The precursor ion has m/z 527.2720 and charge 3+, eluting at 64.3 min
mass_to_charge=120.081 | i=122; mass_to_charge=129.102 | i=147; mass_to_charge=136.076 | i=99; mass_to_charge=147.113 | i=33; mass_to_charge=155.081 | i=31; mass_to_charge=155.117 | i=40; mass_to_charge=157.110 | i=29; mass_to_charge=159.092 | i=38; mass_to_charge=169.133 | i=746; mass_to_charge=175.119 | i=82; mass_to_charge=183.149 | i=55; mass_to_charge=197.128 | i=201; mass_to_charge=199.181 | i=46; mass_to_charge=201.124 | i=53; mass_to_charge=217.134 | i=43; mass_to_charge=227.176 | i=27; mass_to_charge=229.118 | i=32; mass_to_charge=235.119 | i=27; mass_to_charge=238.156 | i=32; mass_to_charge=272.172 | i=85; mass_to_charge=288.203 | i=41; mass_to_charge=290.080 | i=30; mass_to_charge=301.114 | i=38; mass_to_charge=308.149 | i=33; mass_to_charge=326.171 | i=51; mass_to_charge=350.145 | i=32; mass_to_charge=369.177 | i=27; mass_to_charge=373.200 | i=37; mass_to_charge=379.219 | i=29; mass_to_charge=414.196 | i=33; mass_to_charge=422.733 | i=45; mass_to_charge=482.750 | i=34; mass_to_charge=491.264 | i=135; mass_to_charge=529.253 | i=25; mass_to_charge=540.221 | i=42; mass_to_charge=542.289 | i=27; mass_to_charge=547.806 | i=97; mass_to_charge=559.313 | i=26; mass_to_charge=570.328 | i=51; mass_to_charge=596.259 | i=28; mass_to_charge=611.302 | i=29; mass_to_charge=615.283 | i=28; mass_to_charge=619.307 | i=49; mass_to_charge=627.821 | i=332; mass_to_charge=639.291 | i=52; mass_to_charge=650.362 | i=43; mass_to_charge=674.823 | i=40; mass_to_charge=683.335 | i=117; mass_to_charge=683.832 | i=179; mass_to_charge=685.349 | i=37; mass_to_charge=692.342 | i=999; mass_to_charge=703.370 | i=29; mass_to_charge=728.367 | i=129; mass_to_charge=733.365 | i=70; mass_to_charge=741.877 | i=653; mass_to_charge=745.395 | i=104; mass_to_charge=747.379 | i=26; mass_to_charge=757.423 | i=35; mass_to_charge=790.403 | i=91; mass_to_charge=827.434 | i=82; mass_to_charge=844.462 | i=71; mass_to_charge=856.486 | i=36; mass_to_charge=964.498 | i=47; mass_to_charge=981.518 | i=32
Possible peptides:
* PVEC[Carbamidomethyl]LHVWMRPR	near certain, 99%
Monoisotopic mass: 1578.7912 Da
Error: +1.9 ppm
Intensity explained: 77%
Backbone bonds with an ion: 10 of 11
Precursor neutral mass: 1578.794 Da
Peptide ends: one end was not made by the enzyme
Order not shown by the fragments: M9-R10
Fragment ions: 157.110: y1-H2O, 159.092: imm(W), 169.133: a2, 175.119: y1, 197.128: b2, 201.124: VE-CO internal, 229.118: VE internal, 272.172: y2, 290.080: EC[Carbamidomethyl] internal, 326.171: b3, 373.200: y5++, 422.733: y6++, 482.750: y7-NH3++, 491.264: y7++, 540.221: EC[Carbamidomethyl]LH internal, 542.289: y4-NH3, 547.806: y8++, 559.313: y4, 619.307: y9-NH3++, 627.821: y9++, 683.335: y10-H2O++, 683.832: y10-NH3++, 692.342: y10++, 728.367: y5-NH3, 733.365: y11-NH3++, 741.877: y11++, 745.395: y5, 790.403: prec++, 827.434: y6-NH3, 844.462: y6, 964.498: y7-NH3, 981.518: y7

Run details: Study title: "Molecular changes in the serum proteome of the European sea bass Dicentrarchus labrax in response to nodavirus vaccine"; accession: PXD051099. Sampled organism(s): Dicentrarchus labrax. Sample details: material: blood serum. Cleaved with trypsin. The peptides were measured on Orbitrap Exploris 480.